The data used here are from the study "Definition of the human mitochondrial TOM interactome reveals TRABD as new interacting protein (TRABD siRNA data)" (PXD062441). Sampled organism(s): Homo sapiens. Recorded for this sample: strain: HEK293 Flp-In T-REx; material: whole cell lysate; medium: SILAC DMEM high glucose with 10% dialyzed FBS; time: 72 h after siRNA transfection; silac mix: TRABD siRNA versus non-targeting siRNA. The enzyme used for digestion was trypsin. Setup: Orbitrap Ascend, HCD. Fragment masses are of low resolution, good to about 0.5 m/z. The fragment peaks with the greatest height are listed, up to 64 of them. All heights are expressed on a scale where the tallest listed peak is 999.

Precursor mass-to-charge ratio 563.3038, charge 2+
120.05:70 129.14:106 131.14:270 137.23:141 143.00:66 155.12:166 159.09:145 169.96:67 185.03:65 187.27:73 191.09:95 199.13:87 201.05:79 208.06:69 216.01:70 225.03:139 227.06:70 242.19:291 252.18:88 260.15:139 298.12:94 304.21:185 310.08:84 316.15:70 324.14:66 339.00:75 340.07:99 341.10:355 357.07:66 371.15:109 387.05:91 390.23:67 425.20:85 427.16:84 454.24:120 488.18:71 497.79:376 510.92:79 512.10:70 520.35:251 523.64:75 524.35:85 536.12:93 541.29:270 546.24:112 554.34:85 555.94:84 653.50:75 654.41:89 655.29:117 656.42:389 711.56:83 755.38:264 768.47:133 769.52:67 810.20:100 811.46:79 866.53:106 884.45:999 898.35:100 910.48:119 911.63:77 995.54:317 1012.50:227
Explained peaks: 155.12 y1; 341.10 y2; 454.24 y3; 541.29 y4; 656.42 y5; 755.38 y6; 884.45 y7; 1012.50 y8; 242.19 b2; 371.15 b3; 324.14 y2-NH3; 497.79 y8-H2O++; 225.03 b2-NH3; 655.29 b6-NH3; 554.34 p-H2O++; 159.09 immonium W
Likeliest peptide: LQEVDSLWK(+8.01) (confidence 0.99)
Elemental formula: C45[13C]6H80N10[15N]2O16
Monoisotopic mass: 1124.5957 Da
Backbone bonds with an ion: 8 of 8
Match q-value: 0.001
Organism: Homo sapiens
Neutral mass: 1124.593 Da
Order not fixed by the main ion series: none